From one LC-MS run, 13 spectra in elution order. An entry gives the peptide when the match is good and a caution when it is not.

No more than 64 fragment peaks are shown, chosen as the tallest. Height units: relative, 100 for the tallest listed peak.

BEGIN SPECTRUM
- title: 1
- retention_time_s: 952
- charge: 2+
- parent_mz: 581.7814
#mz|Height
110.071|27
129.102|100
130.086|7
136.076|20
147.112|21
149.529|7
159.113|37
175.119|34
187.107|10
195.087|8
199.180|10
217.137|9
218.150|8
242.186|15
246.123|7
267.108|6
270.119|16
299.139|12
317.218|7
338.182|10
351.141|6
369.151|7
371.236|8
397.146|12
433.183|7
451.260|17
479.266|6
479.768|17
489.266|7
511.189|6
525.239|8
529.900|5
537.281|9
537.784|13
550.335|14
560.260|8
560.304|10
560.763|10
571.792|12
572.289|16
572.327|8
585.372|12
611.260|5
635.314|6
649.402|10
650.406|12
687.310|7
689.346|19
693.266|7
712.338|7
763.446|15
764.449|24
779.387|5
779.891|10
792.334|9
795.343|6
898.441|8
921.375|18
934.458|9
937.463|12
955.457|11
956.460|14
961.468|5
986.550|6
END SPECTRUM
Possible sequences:
1. LKEVMEYHN (confidence 90%)
Peaks accounted for: 110.071 immonium H; 136.076 immonium Y; 921.375 y7; 270.119 y2; 242.186 b2; 792.334 y6; 525.239 y8++; 433.183 y3; 693.266 y5

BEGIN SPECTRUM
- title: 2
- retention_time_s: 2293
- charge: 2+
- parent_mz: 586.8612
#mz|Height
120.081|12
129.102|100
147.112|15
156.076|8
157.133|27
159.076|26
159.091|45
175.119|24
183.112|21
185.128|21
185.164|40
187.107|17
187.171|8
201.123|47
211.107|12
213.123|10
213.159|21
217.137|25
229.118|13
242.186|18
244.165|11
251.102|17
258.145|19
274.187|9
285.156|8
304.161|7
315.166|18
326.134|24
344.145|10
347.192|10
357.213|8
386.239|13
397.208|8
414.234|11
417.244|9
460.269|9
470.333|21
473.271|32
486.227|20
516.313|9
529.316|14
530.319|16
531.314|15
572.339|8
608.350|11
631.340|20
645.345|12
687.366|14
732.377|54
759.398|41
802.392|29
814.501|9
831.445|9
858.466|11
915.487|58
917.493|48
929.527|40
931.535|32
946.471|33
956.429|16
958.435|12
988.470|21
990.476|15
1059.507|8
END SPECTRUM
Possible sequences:
1. LKDGLLAIAEK picked at isotope +2 (confidence 90%)
Peaks accounted for: 129.102 y1-H2O; 929.527 y9; 258.145 y2-H2O; 242.186 b2; 147.112 y1; 531.314 y5; 529.316 y10++; 386.239 a4; 414.234 b4; 347.192 y3; 814.501 y8; 397.208 b4-NH3; 357.213 b3

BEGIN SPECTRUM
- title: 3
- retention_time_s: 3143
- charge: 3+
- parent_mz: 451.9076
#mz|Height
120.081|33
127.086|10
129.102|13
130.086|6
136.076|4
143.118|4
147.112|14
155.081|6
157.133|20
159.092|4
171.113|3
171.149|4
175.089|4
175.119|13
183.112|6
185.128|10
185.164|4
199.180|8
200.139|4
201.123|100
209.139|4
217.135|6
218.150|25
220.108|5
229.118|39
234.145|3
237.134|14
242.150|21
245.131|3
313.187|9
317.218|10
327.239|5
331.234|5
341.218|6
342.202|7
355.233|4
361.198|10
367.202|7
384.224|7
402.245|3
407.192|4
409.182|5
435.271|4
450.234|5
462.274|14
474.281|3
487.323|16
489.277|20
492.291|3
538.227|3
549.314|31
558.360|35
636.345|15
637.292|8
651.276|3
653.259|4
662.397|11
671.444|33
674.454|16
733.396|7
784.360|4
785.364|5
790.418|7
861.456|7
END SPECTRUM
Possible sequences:
1. AMVHVLNN[+0.9840]IWR (confidence 15%)
2. AMVHVLN[+0.9840]NIWR (confidence 10%)
3. MDNFLALTLTSK (confidence 10%)
4. something unlisted (confidence 65%)
Peaks accounted for, taking the likeliest candidate: 175.119 y1; 361.198 y2; 220.108 b4++; 175.089 a2; 159.092 immonium W; 474.281 y3

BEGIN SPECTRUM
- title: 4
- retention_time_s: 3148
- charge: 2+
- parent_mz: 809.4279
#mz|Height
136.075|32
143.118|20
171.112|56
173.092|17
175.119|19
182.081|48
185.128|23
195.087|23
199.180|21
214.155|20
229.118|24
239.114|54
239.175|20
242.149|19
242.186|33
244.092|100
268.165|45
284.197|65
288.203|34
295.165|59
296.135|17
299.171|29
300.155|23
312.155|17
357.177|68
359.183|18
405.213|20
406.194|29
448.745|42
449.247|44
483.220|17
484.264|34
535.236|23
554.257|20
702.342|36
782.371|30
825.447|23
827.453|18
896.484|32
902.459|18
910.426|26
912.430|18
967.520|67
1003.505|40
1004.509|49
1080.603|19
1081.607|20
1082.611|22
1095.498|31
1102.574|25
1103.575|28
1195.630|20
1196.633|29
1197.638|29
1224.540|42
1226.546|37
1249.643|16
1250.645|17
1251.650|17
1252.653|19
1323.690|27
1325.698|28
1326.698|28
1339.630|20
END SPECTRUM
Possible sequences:
1. ATLKPEGQAALDQLY (confidence 99%)
Peaks accounted for: 357.177 internal LDQ; 967.520 b10; 295.165 y2; 182.081 y1; 268.165 b3-H2O; 449.247 b9++ iso1; 448.745 b9++; 484.264 b10++; 896.484 b9; 136.075 immonium Y; 1197.638 b12 iso2; 1196.633 b12 iso1; 406.194 y3-NH3; 1323.690 b13; 300.155 internal ALD; 825.447 b8; 1082.611 b11 iso2; 1195.630 b12; 554.257 internal PEGQAA; 405.213 y3-H2O; 1081.607 b11 iso1; 1080.603 b11; 483.220 internal PEGQA; 173.092 b2

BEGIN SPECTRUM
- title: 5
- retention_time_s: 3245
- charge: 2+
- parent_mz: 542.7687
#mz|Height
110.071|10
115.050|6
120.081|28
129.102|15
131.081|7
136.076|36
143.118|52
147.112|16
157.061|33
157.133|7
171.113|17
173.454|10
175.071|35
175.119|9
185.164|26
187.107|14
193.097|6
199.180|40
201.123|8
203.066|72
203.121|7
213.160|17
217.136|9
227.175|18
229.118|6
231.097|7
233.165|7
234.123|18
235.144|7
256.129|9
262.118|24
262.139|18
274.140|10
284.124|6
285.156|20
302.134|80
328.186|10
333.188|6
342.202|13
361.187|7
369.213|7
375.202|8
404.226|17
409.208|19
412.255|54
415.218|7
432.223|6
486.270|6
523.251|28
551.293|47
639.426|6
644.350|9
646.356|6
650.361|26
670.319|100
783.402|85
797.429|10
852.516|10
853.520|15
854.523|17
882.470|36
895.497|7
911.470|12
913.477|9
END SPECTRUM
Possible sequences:
1. SDVLFNFN[+0.9840]K (confidence 99%)
Peaks accounted for: 670.319 y5; 783.402 y6; 302.134 b3; 203.066 b2; 882.470 y7; 175.071 a2; 120.081 immonium F; 523.251 y4; 185.164 internal VL-CO; 262.118 internal FN; 409.208 y3; 234.123 internal FN-CO; 262.139 y2; 213.160 internal VL; 147.112 y1; 129.102 y1-H2O; 274.140 a3; 328.186 internal DVL; 375.202 internal LFN; 415.218 b4; 284.124 b3-H2O

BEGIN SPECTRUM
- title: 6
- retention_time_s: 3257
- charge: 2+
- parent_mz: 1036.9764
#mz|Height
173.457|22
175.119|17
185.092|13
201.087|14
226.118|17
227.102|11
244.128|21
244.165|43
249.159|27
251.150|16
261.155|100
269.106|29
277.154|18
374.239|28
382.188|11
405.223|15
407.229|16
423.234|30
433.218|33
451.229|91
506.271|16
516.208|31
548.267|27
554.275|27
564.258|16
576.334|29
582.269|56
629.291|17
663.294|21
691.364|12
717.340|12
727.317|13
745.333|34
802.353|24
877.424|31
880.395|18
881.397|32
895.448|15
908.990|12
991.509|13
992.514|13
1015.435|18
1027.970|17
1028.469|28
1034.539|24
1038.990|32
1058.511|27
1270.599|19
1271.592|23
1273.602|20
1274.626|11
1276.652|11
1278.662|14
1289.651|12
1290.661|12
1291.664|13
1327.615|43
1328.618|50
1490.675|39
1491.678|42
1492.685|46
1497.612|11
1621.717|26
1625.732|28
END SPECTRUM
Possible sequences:
1. EAIHMYGPDYGFDTTINK picked at isotope +1 (confidence 99%)
Peaks accounted for: 261.155 y2; 451.229 b4; 582.269 b5; 1328.618 y12 iso1; 1492.685 y13 iso2; 1327.615 y12; 1491.678 y13 iso1; 1490.675 y13; 745.333 b6; 433.218 b4-H2O; 881.397 b8-H2O; 423.234 a4; 269.106 internal HM; 576.334 y5; 374.239 y3; 554.275 a5; 1058.511 y9; 1621.717 y14; 802.353 b7; 1271.592 y11 iso1; 244.128 y2-NH3; 1270.599 y11; 564.258 b5-H2O; 251.150 internal IH; 895.448 y8; 201.087 b2; 727.317 b6-H2O; 691.364 y6; 717.340 a6; 382.188 internal IHM

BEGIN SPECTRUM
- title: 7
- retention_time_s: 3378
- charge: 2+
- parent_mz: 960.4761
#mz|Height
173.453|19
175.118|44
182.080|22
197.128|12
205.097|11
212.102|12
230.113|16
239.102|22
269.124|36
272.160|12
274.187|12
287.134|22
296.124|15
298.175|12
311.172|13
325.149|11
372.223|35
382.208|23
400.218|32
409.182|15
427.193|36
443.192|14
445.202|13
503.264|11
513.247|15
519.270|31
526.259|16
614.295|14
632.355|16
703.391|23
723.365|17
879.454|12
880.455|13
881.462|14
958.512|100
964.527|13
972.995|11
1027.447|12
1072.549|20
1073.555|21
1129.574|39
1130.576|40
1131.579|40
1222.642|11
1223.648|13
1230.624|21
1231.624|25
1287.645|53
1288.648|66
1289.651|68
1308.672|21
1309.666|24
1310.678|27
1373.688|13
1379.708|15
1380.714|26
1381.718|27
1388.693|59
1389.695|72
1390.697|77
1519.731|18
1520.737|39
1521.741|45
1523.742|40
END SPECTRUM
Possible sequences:
1. GATGLMTGTGNPSAAINMVR picked at isotope +1 (confidence 99%)
Peaks accounted for: 958.512 y9; 1390.697 y14 iso2; 1389.695 y14 iso1; 1289.651 y13 iso2; 1288.648 y13 iso1; 1388.693 y14; 1287.645 y13; 1521.741 y15 iso2; 175.118 y1; 1131.579 y11 iso2; 1130.576 y11 iso1; 1129.574 y11; 1520.737 y15 iso1; 269.124 b4-H2O; 372.223 a5; 400.218 b5; 519.270 y4; 1231.624 y12 iso1; 703.391 y6; 382.208 b5-H2O; 287.134 b4; 1230.624 y12; 1073.555 y10 iso1; 1072.549 y10; 1519.731 y15; 632.355 y5; 230.113 b3; 513.247 b6-H2O; 614.295 b7-H2O; 212.102 b3-H2O; 272.160 internal TGL; 274.187 y2

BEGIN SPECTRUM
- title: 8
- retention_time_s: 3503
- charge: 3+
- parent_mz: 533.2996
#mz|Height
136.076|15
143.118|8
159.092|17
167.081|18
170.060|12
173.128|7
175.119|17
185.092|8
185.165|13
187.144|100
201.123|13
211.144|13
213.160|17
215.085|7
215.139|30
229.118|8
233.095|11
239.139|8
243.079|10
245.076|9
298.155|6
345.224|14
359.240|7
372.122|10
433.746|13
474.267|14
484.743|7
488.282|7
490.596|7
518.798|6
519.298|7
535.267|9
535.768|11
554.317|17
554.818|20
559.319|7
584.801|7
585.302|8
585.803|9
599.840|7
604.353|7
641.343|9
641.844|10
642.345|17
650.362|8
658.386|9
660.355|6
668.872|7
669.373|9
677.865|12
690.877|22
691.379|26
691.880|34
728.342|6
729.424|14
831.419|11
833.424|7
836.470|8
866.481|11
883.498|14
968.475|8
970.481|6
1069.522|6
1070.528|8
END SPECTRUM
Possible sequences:
1. TIVLVTHDIDEALR picked at isotope +3 (confidence 99%)
Peaks accounted for: 187.144 a2; 691.880 y12++ iso2; 215.139 b2; 691.379 y12++ iso1; 690.877 y12++; 175.119 y1; 642.345 y11++ iso2; 831.419 y7; 535.768 y9++ iso1; 641.844 y11++ iso1; 641.343 y11++; 535.267 y9++; 1070.528 y9 iso1; 585.302 y5-H2O; 968.475 y8; 488.282 y4; 484.743 y8++; 584.801 y10++; 359.240 y3; 1069.522 y9

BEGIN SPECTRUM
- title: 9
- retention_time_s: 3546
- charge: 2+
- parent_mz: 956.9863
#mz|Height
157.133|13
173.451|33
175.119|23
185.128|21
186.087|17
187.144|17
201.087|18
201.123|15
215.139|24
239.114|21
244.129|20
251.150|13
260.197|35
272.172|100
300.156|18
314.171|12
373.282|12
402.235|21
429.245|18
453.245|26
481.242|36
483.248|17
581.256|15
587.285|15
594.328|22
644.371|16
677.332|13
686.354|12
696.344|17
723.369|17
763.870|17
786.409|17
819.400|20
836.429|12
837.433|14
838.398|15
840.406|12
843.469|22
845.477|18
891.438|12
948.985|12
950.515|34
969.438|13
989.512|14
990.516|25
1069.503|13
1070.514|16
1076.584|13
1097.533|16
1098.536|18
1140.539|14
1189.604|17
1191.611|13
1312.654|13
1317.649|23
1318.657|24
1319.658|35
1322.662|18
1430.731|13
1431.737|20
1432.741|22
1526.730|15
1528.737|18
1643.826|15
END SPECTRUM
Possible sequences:
1. IETHLEDMVAQANAQLK picked at isotope +2 (confidence 99%)
Peaks accounted for: 481.242 b4; 1319.658 y12 iso2; 260.197 y2; 453.245 a4; 1318.657 y12 iso1; 215.139 a2; 1317.649 y12; 843.469 y8; 594.328 b5; 1432.741 y13 iso2; 1431.737 y13 iso1; 723.369 b6; 644.371 y6; 838.398 b7; 969.438 b8; 1430.731 y13

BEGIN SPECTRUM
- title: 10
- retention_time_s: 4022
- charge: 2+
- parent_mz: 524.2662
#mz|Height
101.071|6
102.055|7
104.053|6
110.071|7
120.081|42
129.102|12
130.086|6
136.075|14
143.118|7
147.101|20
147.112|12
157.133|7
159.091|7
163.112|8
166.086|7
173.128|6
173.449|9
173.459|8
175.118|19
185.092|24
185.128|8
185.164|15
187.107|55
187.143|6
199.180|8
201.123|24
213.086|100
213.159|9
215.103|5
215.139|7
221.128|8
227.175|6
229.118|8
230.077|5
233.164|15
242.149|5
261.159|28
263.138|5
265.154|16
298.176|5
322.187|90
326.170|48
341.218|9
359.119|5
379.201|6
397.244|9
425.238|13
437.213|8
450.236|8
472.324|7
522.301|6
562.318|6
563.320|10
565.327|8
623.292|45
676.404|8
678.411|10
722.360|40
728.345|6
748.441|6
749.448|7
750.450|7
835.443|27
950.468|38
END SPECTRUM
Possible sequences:
1. PDIVWDFR (confidence 99%)
Peaks accounted for: 213.086 b2; 322.187 y2; 326.170 b3; 623.292 y4; 120.081 immonium F; 722.360 y5; 950.468 y7; 835.443 y6; 201.123 internal DI-CO; 185.092 a2; 175.118 y1; 185.164 internal IV-CO; 425.238 b4; 397.244 a4; 213.159 internal IV; 437.213 y3; 229.118 internal DI; 159.091 immonium W; 298.176 a3

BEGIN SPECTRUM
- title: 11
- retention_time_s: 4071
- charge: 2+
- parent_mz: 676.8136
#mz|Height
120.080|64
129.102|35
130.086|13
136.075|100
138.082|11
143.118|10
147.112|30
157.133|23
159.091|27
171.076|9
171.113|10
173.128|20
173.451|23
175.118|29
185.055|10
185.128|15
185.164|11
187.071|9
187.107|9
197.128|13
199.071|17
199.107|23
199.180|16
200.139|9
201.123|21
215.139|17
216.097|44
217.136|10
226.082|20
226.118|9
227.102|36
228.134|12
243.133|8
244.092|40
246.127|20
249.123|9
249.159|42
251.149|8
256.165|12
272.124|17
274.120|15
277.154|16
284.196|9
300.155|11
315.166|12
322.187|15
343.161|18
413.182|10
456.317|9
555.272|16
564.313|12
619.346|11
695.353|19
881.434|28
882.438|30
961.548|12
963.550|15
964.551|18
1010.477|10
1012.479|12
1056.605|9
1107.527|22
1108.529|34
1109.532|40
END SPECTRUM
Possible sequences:
1. NEPEWMLEFR picked at isotope +2 (confidence 99%)
Peaks accounted for: 120.080 immonium F; 216.097 a2; 1109.532 y8 iso2; 244.092 b2; 1108.529 y8 iso1; 882.438 y6 iso1; 175.118 y1; 881.434 y6; 159.091 immonium W; 1107.527 y8; 226.082 b2-H2O; 695.353 y5; 322.187 y2; 564.313 y4; 1010.477 y7; 413.182 internal PEW

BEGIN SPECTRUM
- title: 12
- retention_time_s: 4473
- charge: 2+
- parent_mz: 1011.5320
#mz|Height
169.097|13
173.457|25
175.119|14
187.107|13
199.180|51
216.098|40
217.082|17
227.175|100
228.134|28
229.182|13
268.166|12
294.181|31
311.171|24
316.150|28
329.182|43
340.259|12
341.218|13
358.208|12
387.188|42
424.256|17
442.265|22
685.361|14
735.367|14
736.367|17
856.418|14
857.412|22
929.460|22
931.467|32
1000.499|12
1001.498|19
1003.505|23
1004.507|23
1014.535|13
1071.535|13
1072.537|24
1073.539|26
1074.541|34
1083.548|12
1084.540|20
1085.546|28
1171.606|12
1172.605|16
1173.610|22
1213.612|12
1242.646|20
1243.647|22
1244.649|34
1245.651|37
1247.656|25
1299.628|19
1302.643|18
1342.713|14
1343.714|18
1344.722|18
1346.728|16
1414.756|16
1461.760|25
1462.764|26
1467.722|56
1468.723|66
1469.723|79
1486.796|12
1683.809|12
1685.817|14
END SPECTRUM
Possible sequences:
1. ILINTPASQGGIGDLYN[+0.9840]FK (confidence 75%)
2. something unlisted (confidence 25%)
Peaks accounted for: 227.175 b2; 1469.723 y14 iso2; 1468.723 y14 iso1; 1467.722 y14; 199.180 a2; 329.182 internal INT; 294.181 y2; 228.134 internal GGI; 311.171 internal INT-H2O; 857.412 y7; 442.265 internal LINT; 1084.540 y10; 1299.628 y12; 685.361 y5; 341.218 internal LIN; 340.259 b3

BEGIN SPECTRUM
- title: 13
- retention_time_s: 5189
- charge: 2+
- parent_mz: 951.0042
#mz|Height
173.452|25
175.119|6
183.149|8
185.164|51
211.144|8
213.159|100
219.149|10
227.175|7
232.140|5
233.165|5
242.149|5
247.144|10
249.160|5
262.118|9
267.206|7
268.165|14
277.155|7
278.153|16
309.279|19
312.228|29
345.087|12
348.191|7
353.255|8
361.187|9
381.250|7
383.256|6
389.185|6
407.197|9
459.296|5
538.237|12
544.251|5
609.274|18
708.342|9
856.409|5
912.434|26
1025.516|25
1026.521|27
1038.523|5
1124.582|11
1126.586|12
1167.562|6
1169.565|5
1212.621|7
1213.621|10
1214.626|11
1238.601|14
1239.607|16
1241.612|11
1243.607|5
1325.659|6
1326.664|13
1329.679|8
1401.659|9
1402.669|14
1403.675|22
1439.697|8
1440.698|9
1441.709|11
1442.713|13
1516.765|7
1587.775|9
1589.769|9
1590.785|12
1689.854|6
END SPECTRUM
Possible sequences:
1. IVVFNNSVLGFVAMEMK picked at isotope +3 (confidence 99%)
Peaks accounted for: 213.159 b2; 185.164 a2; 312.228 b3; 1026.521 y9 iso1; 912.434 y8; 1025.516 y9; 609.274 y5; 278.153 y2; 1442.713 y13 iso3; 1326.664 y12 iso1; 538.237 y4; 1441.709 y13 iso2; 1124.582 y10; 219.149 internal VF-CO; 247.144 internal VF; 708.342 y6; 262.118 internal FN; 407.197 y3; 1440.698 y13 iso1; 361.187 internal VFN; 1439.697 y13; 1325.659 y12; 389.185 y3-H2O; 459.296 b4

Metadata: Source species: Escherichia coli. The sample: material: cells; medium: M9 minimal medium with glucose; extract: TCA-acetone protein extract, FASP tryptic digest; treatment: 13C-glucose labelling; dose: 5% 13C atom abundance. The proteins underwent trypsin digestion. Fragmentation: HCD; instrument: Orbitrap Fusion.